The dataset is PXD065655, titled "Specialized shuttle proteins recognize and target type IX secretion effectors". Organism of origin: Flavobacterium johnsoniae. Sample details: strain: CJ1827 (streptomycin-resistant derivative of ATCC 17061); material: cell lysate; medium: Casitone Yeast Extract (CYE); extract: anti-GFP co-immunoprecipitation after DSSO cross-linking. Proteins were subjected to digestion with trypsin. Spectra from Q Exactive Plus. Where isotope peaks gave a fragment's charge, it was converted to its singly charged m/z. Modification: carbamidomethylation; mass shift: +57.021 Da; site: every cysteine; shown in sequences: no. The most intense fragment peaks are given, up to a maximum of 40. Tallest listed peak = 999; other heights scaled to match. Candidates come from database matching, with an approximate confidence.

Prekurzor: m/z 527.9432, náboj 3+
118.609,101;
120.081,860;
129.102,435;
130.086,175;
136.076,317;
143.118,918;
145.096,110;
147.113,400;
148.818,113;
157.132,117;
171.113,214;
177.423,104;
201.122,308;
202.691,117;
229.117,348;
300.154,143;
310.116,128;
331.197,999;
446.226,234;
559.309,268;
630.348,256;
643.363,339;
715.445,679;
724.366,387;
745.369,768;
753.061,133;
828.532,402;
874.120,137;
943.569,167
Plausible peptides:
#1 GIFKDYIDALDPSK - very strong
Elemental formula: C73H112N16O23 | Precursor error: -0.5 ppm | Intensity explained: 73% | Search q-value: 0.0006 | Protein match: Carboxyl-terminal processing protease (SAMN05444388_101511, A0A1M5GQG6) | Taxon: Flavobacterium johnsoniae | Neutral mass: 1580.808 Da
Peak assignments:
- 147.11: y1
- 331.20: y3
- 446.23: y4
- 559.31: y5
- 630.35: y6
- 745.37: y7
- 171.11: b2
- 724.37: b6
- 129.10: y1-H2O
- 130.09: y1-NH3
- 143.12: a2
- 201.12: int. ID-CO
- 229.12: int. ID
- 300.15: int. IDA
- 120.08: imm(F)
- 136.08: imm(Y)